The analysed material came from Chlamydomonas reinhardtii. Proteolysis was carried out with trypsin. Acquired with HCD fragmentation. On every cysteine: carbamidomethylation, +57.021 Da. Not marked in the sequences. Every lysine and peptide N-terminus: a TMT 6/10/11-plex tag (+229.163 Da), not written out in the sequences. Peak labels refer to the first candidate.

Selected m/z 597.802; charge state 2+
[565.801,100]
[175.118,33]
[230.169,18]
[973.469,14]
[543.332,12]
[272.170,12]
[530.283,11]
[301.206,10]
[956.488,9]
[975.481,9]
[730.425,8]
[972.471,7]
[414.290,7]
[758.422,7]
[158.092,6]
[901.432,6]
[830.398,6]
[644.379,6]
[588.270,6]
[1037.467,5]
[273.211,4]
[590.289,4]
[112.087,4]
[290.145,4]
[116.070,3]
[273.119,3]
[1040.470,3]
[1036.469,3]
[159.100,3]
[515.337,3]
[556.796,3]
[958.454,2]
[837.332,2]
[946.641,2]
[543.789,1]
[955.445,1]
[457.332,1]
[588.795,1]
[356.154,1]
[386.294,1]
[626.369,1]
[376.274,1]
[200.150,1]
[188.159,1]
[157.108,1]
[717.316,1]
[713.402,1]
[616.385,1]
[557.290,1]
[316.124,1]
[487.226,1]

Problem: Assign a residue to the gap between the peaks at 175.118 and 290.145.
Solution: Gap 115.027: aspartate (D), residue mass 115.027.

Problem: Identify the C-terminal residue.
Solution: R, that is, arginine.

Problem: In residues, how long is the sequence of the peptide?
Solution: It contains 8 residues.

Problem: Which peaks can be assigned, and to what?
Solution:
- 175.118: y1
- 290.145: y2
- 301.206: b1
- 414.290: b2
- 543.332: b3
- 644.379: b4
- 758.422: b5
- 157.108: y1-H2O
- 158.092: y1-NH3
- 273.119: y2-NH3
- 487.226: y4-CH4SO
- 588.270: y5-CH4SO
- 717.316: y6-CH4SO
- 830.398: y7-CH4SO
- 626.369: b4-H2O
- 956.488: b7-CH4SO
- 273.211: a1
- 386.294: a2
- 515.337: a3
- 616.385: a4
- 730.425: a5
- 565.801: precursor-CH4SO++
- 588.795: precursor-H2O++
- 112.087: immonium R-NH3
- 230.169: tag ion

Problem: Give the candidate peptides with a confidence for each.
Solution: ALETNM[+15.9949]DR
Certainty: very strong, 99%

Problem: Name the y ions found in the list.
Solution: y1 and y2.

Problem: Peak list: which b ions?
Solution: b1, b2, b3, b4 and b5.

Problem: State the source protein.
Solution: Coiled-coil domain-containing protein 39 (CCDC39, A8IQE0), residues 54 to 61 (not unique: other genes encoding it, 1).